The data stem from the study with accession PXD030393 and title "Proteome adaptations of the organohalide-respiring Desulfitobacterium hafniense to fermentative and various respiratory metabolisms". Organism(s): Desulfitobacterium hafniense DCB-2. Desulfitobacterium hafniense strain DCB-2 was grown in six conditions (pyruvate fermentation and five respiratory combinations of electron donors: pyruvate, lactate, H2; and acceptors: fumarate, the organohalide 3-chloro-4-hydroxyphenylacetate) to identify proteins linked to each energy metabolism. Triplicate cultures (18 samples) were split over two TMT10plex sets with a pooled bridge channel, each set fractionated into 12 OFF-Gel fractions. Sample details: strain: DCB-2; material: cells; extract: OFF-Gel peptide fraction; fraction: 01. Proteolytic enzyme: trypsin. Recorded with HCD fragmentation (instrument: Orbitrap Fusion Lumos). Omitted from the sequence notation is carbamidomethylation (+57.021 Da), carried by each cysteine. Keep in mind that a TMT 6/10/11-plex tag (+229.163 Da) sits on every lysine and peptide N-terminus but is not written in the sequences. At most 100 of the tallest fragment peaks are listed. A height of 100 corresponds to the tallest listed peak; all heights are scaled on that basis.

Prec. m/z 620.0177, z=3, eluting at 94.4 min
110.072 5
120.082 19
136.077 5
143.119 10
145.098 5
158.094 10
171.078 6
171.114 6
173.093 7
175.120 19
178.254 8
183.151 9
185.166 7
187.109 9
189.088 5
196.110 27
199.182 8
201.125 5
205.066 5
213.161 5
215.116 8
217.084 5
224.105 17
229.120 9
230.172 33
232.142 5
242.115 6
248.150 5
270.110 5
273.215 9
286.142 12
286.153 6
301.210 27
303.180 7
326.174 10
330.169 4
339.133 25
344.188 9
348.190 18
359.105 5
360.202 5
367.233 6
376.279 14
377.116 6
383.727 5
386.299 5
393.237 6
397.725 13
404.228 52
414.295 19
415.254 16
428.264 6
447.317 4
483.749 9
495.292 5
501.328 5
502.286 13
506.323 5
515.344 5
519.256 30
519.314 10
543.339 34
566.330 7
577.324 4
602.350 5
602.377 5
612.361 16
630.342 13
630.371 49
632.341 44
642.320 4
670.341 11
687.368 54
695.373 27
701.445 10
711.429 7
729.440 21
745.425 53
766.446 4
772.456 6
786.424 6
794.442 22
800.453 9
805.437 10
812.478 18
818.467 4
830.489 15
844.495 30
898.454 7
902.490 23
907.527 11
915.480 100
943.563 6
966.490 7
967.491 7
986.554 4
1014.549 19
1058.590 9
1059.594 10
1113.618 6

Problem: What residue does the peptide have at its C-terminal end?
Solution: Arginine, R.

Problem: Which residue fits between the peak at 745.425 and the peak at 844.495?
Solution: Between the peaks lies a gap of 99.070, matching valine (V), for which the residue mass is 99.068.

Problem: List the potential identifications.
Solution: ANSQGLDVVIIDTAGR
Assignment confidence: 0.99

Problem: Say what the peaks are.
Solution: {"175.120": "y1", "232.142": "y2", "303.180": "y3", "404.228": "y4", "519.256": "y5", "632.341": "y6", "745.425": "y7", "844.495": "y8", "943.563": "y9", "1058.590": "y10", "301.210": "b1", "415.254": "b2", "502.286": "b3", "630.342": "b4", "687.368": "b5", "800.453": "b6", "915.480": "b7", "1014.549": "b8", "1113.618": "b9", "158.094": "y1-17", "215.116": "y2-17", "286.153": "y3-17", "670.341": "b5-17", "898.454": "b7-17", "273.215": "a1", "602.350": "a4", "772.456": "a6", "986.554": "a8", "143.119": "int GL-28", "145.098": "int TA-28", "171.114": "int GL", "173.093": "int TA", "185.166": "int VI-28", "189.088": "int DT-28", "201.125": "int LD-28", "213.161": "int VI", "217.084": "int DT", "229.120": "int LD", "286.142": "int GLD", "330.169": "int IDT", "230.172": "whole tag", "1059.594": "y10 isotope"}

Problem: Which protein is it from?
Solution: Signal recognition particle protein (ffh, B8FRL7), residues 177 to 192.